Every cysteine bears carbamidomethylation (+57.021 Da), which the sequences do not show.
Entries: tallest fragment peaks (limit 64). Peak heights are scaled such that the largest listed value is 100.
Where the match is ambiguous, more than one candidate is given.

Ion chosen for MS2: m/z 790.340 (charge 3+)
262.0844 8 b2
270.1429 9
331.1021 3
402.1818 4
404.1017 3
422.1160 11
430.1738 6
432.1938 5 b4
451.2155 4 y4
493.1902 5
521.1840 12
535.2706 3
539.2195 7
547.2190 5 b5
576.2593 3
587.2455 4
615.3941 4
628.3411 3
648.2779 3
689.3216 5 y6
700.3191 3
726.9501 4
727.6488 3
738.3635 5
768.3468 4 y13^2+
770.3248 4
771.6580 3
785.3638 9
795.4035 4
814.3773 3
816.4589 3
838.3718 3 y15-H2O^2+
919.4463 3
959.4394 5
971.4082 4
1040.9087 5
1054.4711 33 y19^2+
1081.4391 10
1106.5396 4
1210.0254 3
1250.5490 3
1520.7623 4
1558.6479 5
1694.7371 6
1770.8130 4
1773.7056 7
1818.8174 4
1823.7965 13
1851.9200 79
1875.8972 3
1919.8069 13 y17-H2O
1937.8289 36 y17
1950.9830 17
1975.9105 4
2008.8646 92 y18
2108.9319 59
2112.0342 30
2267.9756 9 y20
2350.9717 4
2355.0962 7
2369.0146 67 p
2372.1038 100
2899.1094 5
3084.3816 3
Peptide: TCVADESAENCDKSLHTLFGD
How sure: 90%
Modified residues: only the fixed ones
Chemical formula: C96H149N27O39S2
Monoisotopic mass: 2367.9947 Da

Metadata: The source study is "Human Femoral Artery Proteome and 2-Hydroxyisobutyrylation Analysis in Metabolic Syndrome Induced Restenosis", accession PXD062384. Species of origin: Homo sapiens. The digesting enzyme was trypsin. Analysis was carried out on timsTOF Pro. Charge deconvolution was applied to those fragments whose charge was readable.